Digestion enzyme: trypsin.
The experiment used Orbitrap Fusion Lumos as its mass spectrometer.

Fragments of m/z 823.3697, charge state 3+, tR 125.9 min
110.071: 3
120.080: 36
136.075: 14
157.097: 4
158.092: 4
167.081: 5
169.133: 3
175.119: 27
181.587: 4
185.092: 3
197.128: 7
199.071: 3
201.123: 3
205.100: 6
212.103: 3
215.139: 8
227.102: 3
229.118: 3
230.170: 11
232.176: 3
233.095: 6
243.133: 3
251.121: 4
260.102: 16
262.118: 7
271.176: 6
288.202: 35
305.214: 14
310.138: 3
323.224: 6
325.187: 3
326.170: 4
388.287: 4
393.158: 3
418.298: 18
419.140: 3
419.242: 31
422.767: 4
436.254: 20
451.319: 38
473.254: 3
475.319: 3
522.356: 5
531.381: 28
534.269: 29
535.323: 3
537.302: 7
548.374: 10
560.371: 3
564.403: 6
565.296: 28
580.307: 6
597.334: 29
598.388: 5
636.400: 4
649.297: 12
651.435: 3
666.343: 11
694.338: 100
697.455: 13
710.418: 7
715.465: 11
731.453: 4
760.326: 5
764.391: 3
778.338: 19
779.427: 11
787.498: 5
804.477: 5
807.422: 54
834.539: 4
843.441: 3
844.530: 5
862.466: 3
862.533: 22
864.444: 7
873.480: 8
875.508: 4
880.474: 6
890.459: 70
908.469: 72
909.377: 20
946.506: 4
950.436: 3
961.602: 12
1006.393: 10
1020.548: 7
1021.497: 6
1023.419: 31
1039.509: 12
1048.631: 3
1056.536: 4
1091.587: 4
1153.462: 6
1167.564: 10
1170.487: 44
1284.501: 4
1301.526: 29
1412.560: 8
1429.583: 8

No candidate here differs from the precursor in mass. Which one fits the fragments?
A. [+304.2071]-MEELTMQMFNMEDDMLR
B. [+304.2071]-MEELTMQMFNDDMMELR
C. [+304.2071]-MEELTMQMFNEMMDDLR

Option A: [+304.2071]-MEELTMQMFNMEDDMLR.

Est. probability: 99%
Identified fragments: b(3) (694.338); b(5) (908.469); b(5)-H2O (890.459); b(4) (807.422); y(9) (1170.487); imm. F (120.080); y(2) (288.202); y(3) (419.242); y(8) (1023.419); y(10) (1301.526); y(4) (534.269); b(2) (565.296); y(1) (175.119); b(1) (436.254); y(7) (909.377); y(6) (778.338); tag ion (305.214); y(5) (649.297); b(6) (1039.509); a(4) (779.427); a(3) (666.343); b(7) (1167.564); y(8)-NH3 (1006.393); y(11) (1429.583); internal LT (215.139); y(11)-NH3 (1412.560); a(2) (537.302); internal LT-H2O (197.128); internal FN (262.118); y(9)-NH3 (1153.462); internal TM (233.095); b(6)-H2O (1021.497); internal TM-CO (205.100); y(2)-NH3 (271.176); a(5) (880.474); y(6)-H2O (760.326); y(10)-NH3 (1284.501); y(1)-NH3 (158.092); internal EL (243.133); internal MFN (393.158)